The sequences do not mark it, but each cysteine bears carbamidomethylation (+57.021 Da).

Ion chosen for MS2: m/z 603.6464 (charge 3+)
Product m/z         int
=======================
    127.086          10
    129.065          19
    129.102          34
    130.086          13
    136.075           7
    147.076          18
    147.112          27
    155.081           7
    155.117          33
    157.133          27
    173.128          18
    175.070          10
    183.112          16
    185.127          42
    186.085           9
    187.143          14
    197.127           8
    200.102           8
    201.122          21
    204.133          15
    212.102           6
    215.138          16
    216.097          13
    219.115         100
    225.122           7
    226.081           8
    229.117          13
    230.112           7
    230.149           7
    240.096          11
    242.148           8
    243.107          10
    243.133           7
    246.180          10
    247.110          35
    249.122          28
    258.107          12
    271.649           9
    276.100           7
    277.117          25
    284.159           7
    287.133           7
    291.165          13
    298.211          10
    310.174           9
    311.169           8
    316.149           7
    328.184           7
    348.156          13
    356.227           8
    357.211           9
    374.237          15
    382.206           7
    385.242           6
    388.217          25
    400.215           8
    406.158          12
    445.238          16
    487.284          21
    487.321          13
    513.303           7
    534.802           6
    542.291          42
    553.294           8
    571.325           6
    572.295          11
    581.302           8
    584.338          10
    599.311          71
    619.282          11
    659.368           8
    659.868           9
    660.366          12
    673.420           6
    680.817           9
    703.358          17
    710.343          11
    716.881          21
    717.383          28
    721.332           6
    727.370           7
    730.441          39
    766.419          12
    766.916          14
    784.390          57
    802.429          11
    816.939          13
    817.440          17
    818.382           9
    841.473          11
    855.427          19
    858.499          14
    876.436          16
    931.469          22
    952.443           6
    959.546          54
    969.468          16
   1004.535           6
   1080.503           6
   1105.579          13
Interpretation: LALSQAQQNAGQGPGPSGK
Estimated probability: 0.99
Elemental formula: C75H125N25O27 | Calculated monoisotopic mass: 1807.9177 Da | Precursor error: -0.2 ppm | Share of listed intensity explained: 33% | Backbone bonds with an ion: 16 of 18 | Species: Sparus aurata | Precursor neutral mass: 1807.917 Da
Peak identities: [(129.102, "y1-H2O"), (130.086, "y1-NH3"), (147.112, "y1"), (157.133, "a2"), (185.127, "b2"), (204.133, "y2"), (212.102, "int. GPG"), (243.107, "int. NAG"), (271.649, "y6^2+"), (287.133, "int. SQA"), (291.165, "y3"), (298.211, "b3"), (385.242, "b4"), (388.217, "y4"), (400.215, "int. ALSQ"), (445.238, "y5"), (513.303, "b5"), (542.291, "y6"), (581.302, "y7-H2O"), (584.338, "b6"), (599.311, "y7"), (710.343, "y8-NH3"), (727.370, "y8"), (784.390, "y9"), (855.427, "y10"), (952.443, "y11-NH3"), (969.468, "y11"), (1080.503, "y12-NH3")]
Likely also present: SSTVDLVTKTDERVEK, charge 3, m/z 602.99; its peaks: b2 175.070, y5 660.366, y7 876.436, y8 1004.535, y9 1105.579

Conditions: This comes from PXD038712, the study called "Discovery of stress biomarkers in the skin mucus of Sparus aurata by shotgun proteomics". Organism of origin: Sparus aurata. Recorded for this sample: material: skin mucus; treatment: hypoxia. The enzyme used for digestion was trypsin. Instrument | Q Exactive.